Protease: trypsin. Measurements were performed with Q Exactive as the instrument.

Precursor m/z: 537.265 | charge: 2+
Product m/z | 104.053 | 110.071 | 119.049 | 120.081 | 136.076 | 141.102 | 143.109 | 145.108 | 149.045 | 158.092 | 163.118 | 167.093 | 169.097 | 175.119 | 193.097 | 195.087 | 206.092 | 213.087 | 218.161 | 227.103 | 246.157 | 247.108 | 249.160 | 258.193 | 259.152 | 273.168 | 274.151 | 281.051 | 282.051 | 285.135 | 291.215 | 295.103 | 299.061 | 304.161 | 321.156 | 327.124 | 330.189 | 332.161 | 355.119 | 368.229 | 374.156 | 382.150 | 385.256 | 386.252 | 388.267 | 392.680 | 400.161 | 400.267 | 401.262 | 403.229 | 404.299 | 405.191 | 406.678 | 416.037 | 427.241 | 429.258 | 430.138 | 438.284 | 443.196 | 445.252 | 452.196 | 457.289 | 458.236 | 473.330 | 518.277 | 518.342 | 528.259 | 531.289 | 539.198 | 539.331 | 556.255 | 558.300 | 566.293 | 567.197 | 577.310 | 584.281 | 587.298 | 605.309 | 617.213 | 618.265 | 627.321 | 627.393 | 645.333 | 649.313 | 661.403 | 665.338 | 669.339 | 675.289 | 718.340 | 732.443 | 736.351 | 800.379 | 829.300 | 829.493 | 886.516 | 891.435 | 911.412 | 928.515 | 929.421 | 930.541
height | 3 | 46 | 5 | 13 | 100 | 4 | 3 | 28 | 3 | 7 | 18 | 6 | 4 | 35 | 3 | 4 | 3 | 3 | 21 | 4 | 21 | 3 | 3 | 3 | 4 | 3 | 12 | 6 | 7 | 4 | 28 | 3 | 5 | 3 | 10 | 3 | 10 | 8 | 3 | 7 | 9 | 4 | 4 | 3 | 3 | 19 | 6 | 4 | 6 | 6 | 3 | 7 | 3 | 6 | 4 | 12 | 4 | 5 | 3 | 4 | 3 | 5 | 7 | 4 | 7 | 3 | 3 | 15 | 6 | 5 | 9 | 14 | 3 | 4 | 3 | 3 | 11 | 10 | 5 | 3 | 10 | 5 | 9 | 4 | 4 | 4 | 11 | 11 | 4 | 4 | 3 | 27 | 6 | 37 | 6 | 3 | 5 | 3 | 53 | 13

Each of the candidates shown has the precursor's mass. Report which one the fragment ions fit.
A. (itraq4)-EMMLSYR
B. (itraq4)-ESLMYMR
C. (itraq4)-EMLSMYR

Best fit: C

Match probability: 0.99
Peak assignments:
mz,ion
136.076,imm Y
175.119,y1
145.108,cleaved tag
800.379,y6
246.157,a1
274.151,b1
587.298,b4-H2O
669.339,y5
321.156,y2-NH3
605.309,b4
556.255,y4
332.161,int(MLS)
405.191,b2
158.092,y1-NH3
518.277,b3
718.340,b5-H2O
577.310,a4
528.259,p-H2O²⁺
104.053,imm M
736.351,b5
452.196,y3-NH3